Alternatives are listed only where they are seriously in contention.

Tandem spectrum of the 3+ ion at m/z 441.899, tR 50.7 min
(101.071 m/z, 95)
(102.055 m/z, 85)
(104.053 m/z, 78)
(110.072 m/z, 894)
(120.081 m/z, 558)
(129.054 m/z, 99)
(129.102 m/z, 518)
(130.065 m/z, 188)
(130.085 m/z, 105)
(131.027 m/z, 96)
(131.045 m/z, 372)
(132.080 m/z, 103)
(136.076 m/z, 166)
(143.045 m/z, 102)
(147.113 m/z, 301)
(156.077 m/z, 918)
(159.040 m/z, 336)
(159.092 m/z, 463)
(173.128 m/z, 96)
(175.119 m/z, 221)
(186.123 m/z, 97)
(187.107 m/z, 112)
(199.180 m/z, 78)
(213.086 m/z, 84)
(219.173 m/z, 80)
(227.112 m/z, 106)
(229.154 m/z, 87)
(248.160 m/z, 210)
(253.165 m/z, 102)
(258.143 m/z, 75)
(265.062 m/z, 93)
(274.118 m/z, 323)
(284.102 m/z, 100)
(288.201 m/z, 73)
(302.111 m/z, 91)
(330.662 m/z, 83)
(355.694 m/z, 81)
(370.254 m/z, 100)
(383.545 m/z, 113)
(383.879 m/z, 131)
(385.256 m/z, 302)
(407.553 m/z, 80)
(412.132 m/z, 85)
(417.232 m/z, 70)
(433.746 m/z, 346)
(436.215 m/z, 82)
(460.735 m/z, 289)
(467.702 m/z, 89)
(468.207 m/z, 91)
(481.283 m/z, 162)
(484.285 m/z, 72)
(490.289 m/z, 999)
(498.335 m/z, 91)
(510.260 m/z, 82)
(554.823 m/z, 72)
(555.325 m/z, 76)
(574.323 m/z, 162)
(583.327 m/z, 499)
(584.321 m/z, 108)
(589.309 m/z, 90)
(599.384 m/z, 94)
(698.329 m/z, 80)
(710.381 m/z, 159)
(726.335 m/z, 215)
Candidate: [Carbamyl]-DWLRPEVHTK - secure
PTMs: carbamylation on the N-terminus; Calculated mass: 1322.6731 Da; Share of listed intensity explained: 46%; Bond coverage: 7 of 9; Organism: Homo sapiens; Neutral mass: 1322.675 Da
Explained peaks:
y1: 147.113
y2: 248.160
y4: 484.285
y6: 710.381
y6++: 355.694
y7++: 433.746
y8++: 490.289
y9++: 583.327
b1: 159.040
y1-H2O: 129.102
y1-NH3: 130.085
y8-H2O++: 481.283
y9-H2O++: 574.323
a1: 131.045
imm E: 102.055
imm H: 110.072
imm W: 159.092

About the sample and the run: Source species: Homo sapiens. Recorded for this sample: strain: U2OS; treatment: hydroxyurea; time: 24 h; extract: His10-SUMO-2 conjugate purification (denaturing). The protease used was trypsin. Method used for fragmentation: HCD.